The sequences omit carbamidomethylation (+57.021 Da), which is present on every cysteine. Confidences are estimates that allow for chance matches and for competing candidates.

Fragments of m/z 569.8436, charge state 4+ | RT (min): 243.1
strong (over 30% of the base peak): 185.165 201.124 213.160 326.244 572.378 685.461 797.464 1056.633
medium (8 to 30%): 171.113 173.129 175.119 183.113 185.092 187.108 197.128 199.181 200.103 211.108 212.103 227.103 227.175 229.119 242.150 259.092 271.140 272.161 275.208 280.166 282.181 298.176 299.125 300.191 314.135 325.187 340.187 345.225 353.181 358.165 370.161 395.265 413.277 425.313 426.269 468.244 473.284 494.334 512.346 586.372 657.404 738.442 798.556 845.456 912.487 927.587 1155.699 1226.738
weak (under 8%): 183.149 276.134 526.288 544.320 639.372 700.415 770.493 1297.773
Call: VLLVSPELQAAVEEILPSLKK
Certainty: almost certain
Other possibilities: nothing close
Modifications: none
Chemical formula: C105H182N24O31
Calculated monoisotopic mass: 2275.3403 Da
Precursor mass error: +2.2 ppm
Matched intensity: 73%
Taxon: Homo sapiens
Interpreted peaks: 171.113 is internal AV | 173.129 is internal SL-CO | 183.113 is internal SL-H2O | 185.092 is internal SP | 185.165 is a2 | 187.108 is internal VS | 199.181 is internal LL-CO | 200.103 is internal QA | 201.124 is internal SL | 211.108 is internal VE-H2O | 213.160 is b2 | 227.103 is internal PE | 227.175 is internal LL | 229.119 is internal VE | 242.150 is internal LQ | 259.092 is internal EE | 271.140 is internal QAA | 275.208 is y2 | 280.166 is internal LPS-H2O | 282.181 is internal LVS-H2O | 298.176 is internal LPS | 300.191 is internal LVS | 314.135 is internal SPE | 326.244 is b3 | 340.187 is internal PEL | 413.277 is internal LLVS | 425.313 is b4 | 426.269 is internal PSLK | 468.244 is internal PELQ | 494.334 is b5-H2O | 512.346 is b5 | 572.378 is y5 | 685.461 is y6 | 738.442 is b7 | 927.587 is y8 | 1056.633 is y9 | 1155.699 is y10 | 1226.738 is y11 | 1297.773 is y12

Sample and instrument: The sample originates from Homo sapiens. Recorded for this sample: material: cell line; strain: OVCAR5. The digestion used trypsin. Fragmentation | HCD.